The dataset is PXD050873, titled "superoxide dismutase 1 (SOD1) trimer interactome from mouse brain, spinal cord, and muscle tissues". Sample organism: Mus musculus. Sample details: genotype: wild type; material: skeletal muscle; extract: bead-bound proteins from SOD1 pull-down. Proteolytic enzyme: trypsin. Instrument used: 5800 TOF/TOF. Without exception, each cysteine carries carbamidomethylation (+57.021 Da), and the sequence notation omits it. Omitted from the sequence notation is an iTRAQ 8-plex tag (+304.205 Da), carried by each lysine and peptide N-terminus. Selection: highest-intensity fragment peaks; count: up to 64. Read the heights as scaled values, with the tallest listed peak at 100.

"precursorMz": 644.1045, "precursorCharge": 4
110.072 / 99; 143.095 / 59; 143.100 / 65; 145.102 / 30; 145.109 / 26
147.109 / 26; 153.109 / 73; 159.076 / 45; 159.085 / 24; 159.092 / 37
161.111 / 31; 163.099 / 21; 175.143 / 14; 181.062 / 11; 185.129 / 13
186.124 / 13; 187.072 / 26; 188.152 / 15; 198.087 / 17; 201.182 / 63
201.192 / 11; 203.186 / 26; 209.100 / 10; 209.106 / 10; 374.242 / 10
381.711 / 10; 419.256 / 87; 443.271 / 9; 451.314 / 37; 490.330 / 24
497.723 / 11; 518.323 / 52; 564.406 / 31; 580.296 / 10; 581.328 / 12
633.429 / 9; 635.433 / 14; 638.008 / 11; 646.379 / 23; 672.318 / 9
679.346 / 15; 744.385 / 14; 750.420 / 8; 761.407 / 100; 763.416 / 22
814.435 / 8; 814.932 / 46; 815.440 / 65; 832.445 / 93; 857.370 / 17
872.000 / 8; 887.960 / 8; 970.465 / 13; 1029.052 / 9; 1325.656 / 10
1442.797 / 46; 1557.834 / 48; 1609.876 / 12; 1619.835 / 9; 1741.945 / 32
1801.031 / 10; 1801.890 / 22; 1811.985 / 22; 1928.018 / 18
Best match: NVQDAIADAEQRGEHALK
Est. probability: 0.99
Competing matches: -
Modifications: only the fixed ones
Elemental formula: C95[13C]14H181N33[15N]2O36
Calculated monoisotopic mass: 2572.3819 Da
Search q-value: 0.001
From protein: Keratin, type II cytoskeletal 2 epidermal (KRT2, P35908)
Protein positions: 419-436
Taxon: Homo sapiens
Fragment assignments: 451.314 is y1, 564.406 is y2, 635.433 is y3, 1442.797 is y10, 1557.834 is y11, 814.932 is y12++, 1741.945 is y13, 581.328 is y13+++, 1928.018 is y15, 419.256 is b1, 518.323 is b2, 646.379 is b3, 761.407 is b4, 832.445 is b5, 1801.890 is b14, 744.385 is b4-NH3, 814.435 is b5-H2O, 490.330 is a2, 159.076 is int. DA-CO, 185.129 is int. AI, 187.072 is int. DA, 110.072 is imm H, 815.440 is y12++ 13C